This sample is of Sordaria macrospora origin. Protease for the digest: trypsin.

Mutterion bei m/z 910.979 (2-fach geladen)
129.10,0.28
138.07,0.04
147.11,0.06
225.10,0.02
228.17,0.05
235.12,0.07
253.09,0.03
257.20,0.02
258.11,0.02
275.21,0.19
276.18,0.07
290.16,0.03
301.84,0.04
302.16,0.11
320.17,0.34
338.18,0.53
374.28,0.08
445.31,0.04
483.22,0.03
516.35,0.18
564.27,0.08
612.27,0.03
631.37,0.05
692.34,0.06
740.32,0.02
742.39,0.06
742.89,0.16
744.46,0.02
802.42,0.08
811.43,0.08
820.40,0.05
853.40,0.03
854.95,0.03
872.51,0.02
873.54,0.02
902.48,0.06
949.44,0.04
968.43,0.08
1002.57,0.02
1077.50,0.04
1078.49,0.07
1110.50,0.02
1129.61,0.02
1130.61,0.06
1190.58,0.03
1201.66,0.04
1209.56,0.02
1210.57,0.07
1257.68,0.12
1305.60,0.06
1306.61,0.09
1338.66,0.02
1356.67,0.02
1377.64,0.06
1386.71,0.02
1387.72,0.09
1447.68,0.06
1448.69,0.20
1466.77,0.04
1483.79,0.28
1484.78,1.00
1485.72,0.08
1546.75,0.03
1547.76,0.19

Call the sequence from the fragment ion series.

The precursor has m/z 910.979 and charge 2+, which gives a neutral mass of 1819.943 Da.

y ions read from the C-terminal end; the starting point is water plus a proton (19.018):
y1 147.11: +128.09 = K
y2 275.21: +128.10 = K
y3 374.28: +99.07 = V
y4 445.31: +71.03 = A
y5 516.35: +71.04 = A
y6 631.37: +115.02 = D
y7 744.46: +113.09 = L/I
y8 872.51: +128.05 = Q
y10 1129.61: +257.10 = a mass that would fit A + W, or C(+57.02) + P, or E + Q
y(n) 1257.68: +128.07 = a mass that would fit Q, or A + G
y(n) 1386.71: +129.03 = E
Difference between MH+ and the last y ion: 434.24 = a stretch of undetermined residues

b series | from N-terminus | start H+ (1.007):
b(n) 338.18: +337.17 = a stretch of undetermined residues
b(n) 564.27: +226.09 = a mass that would fit E + P
b(n) 692.34: +128.07 = a mass that would fit Q, or A + G
b(n) 820.40: +128.06 = Q
b(n) 949.44: +129.04 = E
b(n) 1077.50: +128.06 = Q
b(n) 1190.58: +113.08 = L/I
b(n) 1305.60: +115.02 = D
b(n) 1447.68: +142.08 = tentatively A + A
b(n) 1546.75: +99.07 = V
Last b ion to whole peptide (MH+, less water): 256.19 = tentatively K + K

Joining the ladders at b 338.18 and y 1386.71: 97.07 = P

What the steps support is [337.17]PE[128.07]QEQLDAAVKK; they leave the rest open. Mass does not tell L from I, so L stands for either.

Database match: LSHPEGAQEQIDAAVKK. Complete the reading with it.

LSH accounts for the 337.17 gap (calc. 337.175).
GA accounts for the 128.07 gap (calc. 128.059).
The whole peptide comes to 1819.943 Da, against 1819.943 measured.

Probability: 0.99
Ion assignments:
147.11	y_1
275.21	y_2
374.28	y_3
445.31	y_4
516.35	y_5
631.37	y_6
744.46	y_7
872.51	y_8
1129.61	y_10
1257.68	y_12
1386.71	y_13
1483.79	y_14
742.39	y_14 2+
338.18	b_3
564.27	b_5
692.34	b_7
820.40	b_8
949.44	b_9
1077.50	b_10
1190.58	b_11
1305.60	b_12
1447.68	b_14
1546.75	b_15
129.10	y_1-H2O
257.20	y_2-H2O
320.17	b_3-H2O
225.10	int. SH
228.17	int. VK
235.12	int. HP
258.11	int. QE
1306.61	b_12 M+1